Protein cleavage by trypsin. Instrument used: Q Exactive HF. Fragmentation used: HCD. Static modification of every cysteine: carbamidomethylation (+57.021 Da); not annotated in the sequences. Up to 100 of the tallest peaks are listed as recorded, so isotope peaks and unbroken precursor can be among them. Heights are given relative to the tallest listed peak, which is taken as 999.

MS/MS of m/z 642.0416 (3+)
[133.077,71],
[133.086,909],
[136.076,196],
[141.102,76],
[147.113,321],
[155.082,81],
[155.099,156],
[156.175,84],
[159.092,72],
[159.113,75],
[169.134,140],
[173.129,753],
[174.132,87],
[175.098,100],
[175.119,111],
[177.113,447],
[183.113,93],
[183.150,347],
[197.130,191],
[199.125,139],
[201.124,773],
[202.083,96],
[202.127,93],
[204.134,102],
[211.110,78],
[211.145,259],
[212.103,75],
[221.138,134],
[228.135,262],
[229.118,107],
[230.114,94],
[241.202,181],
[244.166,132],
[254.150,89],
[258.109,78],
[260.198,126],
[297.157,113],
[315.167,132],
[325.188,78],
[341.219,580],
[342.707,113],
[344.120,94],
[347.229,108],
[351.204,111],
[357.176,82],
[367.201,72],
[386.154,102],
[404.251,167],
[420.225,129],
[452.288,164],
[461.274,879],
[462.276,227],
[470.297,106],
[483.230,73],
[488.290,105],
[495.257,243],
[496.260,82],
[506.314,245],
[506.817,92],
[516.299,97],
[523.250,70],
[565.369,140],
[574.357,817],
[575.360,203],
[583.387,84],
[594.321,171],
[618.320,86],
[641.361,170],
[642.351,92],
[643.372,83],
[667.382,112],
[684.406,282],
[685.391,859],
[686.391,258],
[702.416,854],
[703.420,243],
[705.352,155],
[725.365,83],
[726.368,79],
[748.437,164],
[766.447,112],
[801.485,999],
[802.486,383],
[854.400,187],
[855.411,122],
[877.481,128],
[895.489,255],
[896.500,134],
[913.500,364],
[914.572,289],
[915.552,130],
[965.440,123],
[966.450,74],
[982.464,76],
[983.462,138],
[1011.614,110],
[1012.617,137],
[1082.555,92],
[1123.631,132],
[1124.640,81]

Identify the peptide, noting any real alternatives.
EVKLLESGGPLVQLGGSLK, probability 99%

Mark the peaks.
y1 147.113
internal GP 155.082
internal PL-CO 183.150
a2 201.124
internal SGG 202.083
a2 M+1 202.127
b2-H2O 211.110
internal PL 211.145
internal GGP 212.103
internal VQ 228.135
b2 229.118
y2 260.198
internal LGGS 315.167
internal GGPL 325.188
internal LVQ 341.219
y7-H2O²⁺ 342.707
y3 347.229
y4 404.251
b8-NH3²⁺ 420.225
b4-H2O 452.288
y5 461.274
y5 M+1 462.276
b4 470.297
y10²⁺ 506.314
y10²⁺ M+1 506.817
b5-H2O 565.369
y6 574.357
y6 M+1 575.360
b5 583.387
y7-H2O 684.406
y7-NH3 685.391
y7-NH3 M+1 686.391
y7 702.416
y7 M+1 703.420
y8 801.485
y8 M+1 802.486
b9-H2O 895.489
b9-H2O M+1 896.500
b9 913.500
y9 914.572
y10 1011.614
y10 M+1 1012.617
b11 1123.631
b11 M+1 1124.640

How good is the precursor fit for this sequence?
The calculated m/z is 642.0420, so the error is -0.6 ppm.